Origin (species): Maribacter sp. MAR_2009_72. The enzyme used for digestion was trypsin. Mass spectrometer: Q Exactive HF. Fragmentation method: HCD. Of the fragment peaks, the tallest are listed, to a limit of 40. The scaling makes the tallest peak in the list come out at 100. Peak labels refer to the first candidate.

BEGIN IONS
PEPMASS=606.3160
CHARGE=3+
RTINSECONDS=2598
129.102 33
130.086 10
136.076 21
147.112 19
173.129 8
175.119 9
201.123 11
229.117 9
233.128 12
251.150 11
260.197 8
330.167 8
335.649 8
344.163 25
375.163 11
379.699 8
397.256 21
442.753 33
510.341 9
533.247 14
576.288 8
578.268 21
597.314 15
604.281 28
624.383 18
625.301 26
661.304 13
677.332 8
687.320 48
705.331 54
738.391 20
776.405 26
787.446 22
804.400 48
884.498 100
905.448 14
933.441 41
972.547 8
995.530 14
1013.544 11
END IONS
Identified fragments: 129.102 y1-H2O; 130.086 y1-NH3; 136.076 imm. Y; 147.112 y1; 173.129 int. TV-CO; 201.123 int. TV; 229.117 int. VE; 251.150 int. LH; 260.197 y2; 330.167 int. TVE; 344.163 b6-H2O(2+); 375.163 int. PYN; 397.256 y3; 442.753 y7(2+); 510.341 y4; 533.247 b4; 576.288 a5; 604.281 b5; 624.383 y5; 677.332 a6; 687.320 b6-H2O; 705.331 b6; 738.391 int. PYNLHI; 776.405 a7; 787.446 y6; 804.400 b7; 884.498 y7; 905.448 a8; 933.441 b8; 995.530 y8-H2O; 1013.544 y8
Sequence: DRFNATVEPYNLHIK [99%]
Mass error: -0.3 ppm; Share of listed intensity explained: 86%; Bonds covered: 11 of 14; Residues whose order the peaks leave open: D1-N4